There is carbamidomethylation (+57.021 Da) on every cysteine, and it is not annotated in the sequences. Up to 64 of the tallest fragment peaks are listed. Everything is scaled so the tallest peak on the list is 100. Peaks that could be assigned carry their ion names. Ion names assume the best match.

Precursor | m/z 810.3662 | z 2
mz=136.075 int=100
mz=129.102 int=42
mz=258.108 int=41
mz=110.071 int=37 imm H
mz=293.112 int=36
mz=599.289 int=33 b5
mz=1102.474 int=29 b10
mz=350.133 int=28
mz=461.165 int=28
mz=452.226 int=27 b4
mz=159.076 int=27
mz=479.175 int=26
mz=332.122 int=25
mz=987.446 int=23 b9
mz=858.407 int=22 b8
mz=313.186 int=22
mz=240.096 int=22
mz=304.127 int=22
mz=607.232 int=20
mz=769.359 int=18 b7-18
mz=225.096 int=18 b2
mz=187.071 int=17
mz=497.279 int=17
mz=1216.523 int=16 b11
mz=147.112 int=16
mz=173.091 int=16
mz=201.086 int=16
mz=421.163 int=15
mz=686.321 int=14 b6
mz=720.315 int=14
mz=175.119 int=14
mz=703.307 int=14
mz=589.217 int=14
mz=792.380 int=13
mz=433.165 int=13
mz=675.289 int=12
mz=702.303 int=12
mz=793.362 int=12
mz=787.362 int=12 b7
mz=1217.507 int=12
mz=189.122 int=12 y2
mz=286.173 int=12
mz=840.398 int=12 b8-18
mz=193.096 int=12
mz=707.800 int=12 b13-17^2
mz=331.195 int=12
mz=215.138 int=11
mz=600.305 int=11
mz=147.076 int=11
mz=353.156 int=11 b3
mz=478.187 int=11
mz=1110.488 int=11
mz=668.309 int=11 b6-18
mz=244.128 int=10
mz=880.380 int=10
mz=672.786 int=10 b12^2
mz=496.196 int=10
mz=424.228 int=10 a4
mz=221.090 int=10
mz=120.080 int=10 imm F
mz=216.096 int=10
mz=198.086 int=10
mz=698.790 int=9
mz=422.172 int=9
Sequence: HSQVFSTAEDNQSAV, firm
Mods: none; Calculated mass: 1618.7223 Da; Precursor mass error: -2.8 ppm; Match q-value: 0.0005; Order not shown by the fragments: H1-S2, A14-V15

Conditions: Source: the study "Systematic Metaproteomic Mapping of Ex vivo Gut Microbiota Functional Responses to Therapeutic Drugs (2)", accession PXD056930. Recorded for this sample: organism: human gut metagenome; material: feces (ex vivo cultured gut microbiota). The enzyme used for digestion was trypsin. Fragmentation: HCD; instrument: Orbitrap Exploris 480.